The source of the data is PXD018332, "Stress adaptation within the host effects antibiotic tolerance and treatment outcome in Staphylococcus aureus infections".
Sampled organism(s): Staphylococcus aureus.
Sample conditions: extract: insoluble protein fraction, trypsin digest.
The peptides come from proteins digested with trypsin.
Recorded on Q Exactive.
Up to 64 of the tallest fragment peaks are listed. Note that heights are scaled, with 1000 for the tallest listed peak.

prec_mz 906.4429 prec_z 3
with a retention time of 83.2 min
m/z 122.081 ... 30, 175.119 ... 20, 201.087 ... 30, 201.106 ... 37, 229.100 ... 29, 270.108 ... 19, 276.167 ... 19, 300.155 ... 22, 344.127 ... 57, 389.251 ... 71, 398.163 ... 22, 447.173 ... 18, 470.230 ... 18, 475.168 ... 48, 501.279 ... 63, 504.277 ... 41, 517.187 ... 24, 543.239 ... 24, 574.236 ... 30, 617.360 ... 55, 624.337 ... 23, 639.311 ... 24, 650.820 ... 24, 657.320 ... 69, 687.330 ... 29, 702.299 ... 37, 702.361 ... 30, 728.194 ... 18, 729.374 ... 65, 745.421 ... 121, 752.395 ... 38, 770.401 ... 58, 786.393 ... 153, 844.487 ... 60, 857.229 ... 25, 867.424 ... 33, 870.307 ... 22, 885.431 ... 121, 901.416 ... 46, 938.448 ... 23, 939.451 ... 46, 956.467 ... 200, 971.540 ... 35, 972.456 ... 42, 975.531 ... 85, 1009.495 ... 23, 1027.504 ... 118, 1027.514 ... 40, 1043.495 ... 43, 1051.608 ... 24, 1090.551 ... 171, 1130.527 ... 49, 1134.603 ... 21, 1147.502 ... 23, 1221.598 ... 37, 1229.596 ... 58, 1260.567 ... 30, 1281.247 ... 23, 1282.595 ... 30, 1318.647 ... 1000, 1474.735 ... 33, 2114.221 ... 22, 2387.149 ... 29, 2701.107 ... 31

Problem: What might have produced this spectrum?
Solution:
  QTIQDAIDAAESGVPMDMVQIDLTR [99%]

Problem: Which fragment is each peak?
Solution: y1 at 175.12, int. AE at 201.09, int. PM-CO at 201.11, int. PM at 229.10, y2 at 276.17, int. DAI at 300.16, int. PMD at 344.13, y3 at 389.25, int. PMDM at 475.17, y4 at 504.28, int. PMDMV at 574.24, y5 at 617.36, b6-H2O at 639.31, y11-H2O++ at 650.82, b6 at 657.32, int. PMDMVQ at 702.30, y6 at 745.42, b7-H2O at 752.40, b7 at 770.40, y7 at 844.49, b8-H2O at 867.42, b8 at 885.43, b9-H2O at 938.45, b9 at 956.47, y8 at 975.53, b10-H2O at 1009.50, b10 at 1027.50, y9 at 1090.55, y10 at 1221.60, b13-H2O at 1282.60, y11 at 1318.65, y13 at 1474.74

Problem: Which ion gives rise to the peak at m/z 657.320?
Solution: m/z 657.320 is assigned as b6, that is, the first 6 residues (QTIQDA), charge 1+.

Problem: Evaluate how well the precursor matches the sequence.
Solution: Calculated m/z: 906.4422; error: +0.8 ppm.

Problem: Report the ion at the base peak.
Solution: At m/z 1318.647: y11, corresponding to the last 11 residues (PMDMVQIDLTR), charge 1+.

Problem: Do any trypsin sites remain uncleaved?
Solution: Missed cleavages: none.